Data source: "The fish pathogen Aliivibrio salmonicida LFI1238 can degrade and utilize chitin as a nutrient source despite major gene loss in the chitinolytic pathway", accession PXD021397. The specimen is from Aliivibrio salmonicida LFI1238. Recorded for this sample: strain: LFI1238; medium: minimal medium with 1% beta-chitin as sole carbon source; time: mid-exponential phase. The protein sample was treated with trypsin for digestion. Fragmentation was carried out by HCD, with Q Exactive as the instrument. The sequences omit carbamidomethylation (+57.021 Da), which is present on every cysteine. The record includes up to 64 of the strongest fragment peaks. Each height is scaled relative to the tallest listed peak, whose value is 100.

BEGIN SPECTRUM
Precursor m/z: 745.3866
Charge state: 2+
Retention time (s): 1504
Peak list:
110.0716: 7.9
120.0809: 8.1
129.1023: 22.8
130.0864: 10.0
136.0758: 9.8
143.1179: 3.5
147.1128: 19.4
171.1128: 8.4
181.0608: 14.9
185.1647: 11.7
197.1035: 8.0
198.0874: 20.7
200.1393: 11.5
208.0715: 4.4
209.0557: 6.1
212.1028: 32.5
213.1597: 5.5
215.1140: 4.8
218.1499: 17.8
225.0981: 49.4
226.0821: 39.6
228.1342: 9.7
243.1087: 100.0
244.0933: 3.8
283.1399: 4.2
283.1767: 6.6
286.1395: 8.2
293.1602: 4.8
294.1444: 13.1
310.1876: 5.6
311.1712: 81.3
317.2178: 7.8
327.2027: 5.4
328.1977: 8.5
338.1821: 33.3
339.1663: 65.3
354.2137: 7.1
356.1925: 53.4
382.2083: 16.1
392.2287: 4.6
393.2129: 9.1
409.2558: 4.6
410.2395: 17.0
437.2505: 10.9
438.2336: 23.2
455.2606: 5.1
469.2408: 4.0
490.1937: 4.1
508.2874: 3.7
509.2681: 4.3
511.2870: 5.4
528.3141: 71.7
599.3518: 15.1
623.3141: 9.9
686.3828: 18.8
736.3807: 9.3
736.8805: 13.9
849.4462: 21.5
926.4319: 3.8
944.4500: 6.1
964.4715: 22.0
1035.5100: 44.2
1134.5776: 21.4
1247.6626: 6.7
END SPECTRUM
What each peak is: y1+ +K at 147.1128 | y2+ +A at 218.1499 | y3+ +V at 317.2178 | y5+ +PN at 528.3141 | y6+ +A at 599.3518 | y7+ +S at 686.3828 | y8+ +Y at 849.4462 | y9+ +D at 964.4715 | y10+ +A at 1035.5100 | y11+ +V at 1134.5776 | y12+ +I at 1247.6626 | b2+ +QN at 243.1087 | b3+ +I at 356.1925 | b4+ +V at 455.2606 | y1-H2O+ at 129.1023 | y1-NH3+ at 130.0864 | y2-H2O+ at 200.1393 | y5-NH3+ at 511.2870 | b2-H2O+ at 225.0981 | b2-NH3+ at 226.0821 | b3-H2O+ at 338.1821 | b3-NH3+ at 339.1663 | b4-H2O+ at 437.2505 | b4-NH3+ at 438.2336 | b5-H2O+ at 508.2874 | b5-NH3+ at 509.2681 | b6-H2O+ at 623.3141 | b9-H2O+ at 944.4500 | a2+ at 215.1140 | a3+ at 328.1977 | parent-H2O++ at 736.3807 | VA-CO internal at 143.1179 | VA internal at 171.1128 | IV-CO internal at 185.1647 | PN internal at 212.1028 | IV internal at 213.1597 | NI internal at 228.1342 | APN internal at 283.1399 | VAD internal at 286.1395 | PNV internal at 311.1712 | NIV internal at 327.2027 | APNV internal at 382.2083 | immonium Y at 136.0758 | parent-H2O++ iso1 at 736.8805
Peptide call: QNIVADYSAPNVAK (99%)
Modified residues: none | Formula: C65H104N18O22 | Theoretical neutral mass: 1488.7573 Da | Mass error: +0.9 ppm | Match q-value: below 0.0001 | From protein: Arginine--tRNA ligase (argS, B6EI57) | Protein's organism: Aliivibrio salmonicida